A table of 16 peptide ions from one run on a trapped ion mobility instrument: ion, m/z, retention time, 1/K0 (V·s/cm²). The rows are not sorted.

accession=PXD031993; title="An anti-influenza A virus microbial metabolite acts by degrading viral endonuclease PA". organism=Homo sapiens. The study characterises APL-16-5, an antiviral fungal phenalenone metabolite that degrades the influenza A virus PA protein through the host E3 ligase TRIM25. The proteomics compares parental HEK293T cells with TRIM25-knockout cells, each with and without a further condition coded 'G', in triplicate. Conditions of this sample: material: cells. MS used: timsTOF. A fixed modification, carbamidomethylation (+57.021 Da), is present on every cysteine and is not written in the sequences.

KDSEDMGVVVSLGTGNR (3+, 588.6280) RT 41.2 min; 1/K0 = 0.899
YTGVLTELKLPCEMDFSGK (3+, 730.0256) RT 74.2 min; 1/K0 = 0.896
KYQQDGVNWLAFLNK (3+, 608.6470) RT 74.0 min; 1/K0 = 0.872
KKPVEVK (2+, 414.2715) RT 4.1 min; 1/K0 = 0.802
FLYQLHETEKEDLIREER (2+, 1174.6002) RT 38.2 min; 1/K0 = 1.321
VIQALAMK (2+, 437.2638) RT 32.2 min; 1/K0 = 0.805
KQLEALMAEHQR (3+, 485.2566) RT 17.6 min; 1/K0 = 0.817
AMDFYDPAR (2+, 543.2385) RT 40.4 min; 1/K0 = 0.861
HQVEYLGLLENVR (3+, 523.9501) RT 58.5 min; 1/K0 = 0.840
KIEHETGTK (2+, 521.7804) RT 2.1 min; 1/K0 = 0.832
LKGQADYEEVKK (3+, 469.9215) RT 8.1 min; 1/K0 = 0.765
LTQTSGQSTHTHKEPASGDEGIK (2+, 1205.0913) RT 7.4 min; 1/K0 = 1.234
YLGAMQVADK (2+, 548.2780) RT 30.1 min; 1/K0 = 0.882
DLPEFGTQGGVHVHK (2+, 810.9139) RT 31.7 min; 1/K0 = 1.099
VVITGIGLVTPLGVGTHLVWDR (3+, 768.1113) RT 84.7 min; 1/K0 = 0.943
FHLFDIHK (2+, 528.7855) RT 39.8 min; 1/K0 = 0.870